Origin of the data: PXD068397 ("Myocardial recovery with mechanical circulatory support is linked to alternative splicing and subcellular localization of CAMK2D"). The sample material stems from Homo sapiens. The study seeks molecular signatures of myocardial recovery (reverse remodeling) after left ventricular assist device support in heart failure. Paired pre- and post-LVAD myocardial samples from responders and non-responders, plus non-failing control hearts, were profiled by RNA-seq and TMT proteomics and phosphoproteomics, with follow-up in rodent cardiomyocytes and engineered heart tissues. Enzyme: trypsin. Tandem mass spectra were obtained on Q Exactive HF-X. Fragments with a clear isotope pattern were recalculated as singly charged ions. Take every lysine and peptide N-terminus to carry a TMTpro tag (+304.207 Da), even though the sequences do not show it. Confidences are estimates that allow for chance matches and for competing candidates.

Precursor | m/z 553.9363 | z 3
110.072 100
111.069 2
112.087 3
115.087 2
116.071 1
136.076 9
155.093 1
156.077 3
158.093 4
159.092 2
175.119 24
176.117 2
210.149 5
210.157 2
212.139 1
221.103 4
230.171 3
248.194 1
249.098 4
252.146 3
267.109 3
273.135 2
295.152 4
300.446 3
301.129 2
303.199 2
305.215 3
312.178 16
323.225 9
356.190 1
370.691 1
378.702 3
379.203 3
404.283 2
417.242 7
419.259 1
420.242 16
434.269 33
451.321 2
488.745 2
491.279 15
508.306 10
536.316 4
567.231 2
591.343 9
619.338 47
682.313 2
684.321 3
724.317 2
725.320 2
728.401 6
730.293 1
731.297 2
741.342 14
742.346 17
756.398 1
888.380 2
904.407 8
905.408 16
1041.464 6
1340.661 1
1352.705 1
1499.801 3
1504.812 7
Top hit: DAQHYGGWEHR
ID confidence: very high, 99%
Molecular formula: C67[13C]7H103N21[15N]2O21; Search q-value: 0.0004; Protein match: Neutral alpha-glucosidase AB (GANAB, Q14697); Taxon: Homo sapiens; Neutral mass: 1658.787 Da
What each peak is: 110.072: Imm-H; 112.087: Imm-R-NH3; 136.076: Imm-Y; 158.093: y1-NH3; 159.092: Imm-W; 175.119: y1; 249.098: EH-H2O internal; 267.109: EH internal; 273.135: HY-CO internal; 295.152: y2-NH3; 301.129: HY internal; 305.215: intact tag; 312.178: y2; 378.702: b4(2+); 420.242: b1; 488.745: b6(2+); 491.279: b2; 591.343: a3; 619.338: b3; 684.321: y5; 724.317: y6-NH3; 728.401: a4; 741.342: y6; 756.398: b4; 904.407: y7; 1041.464: y8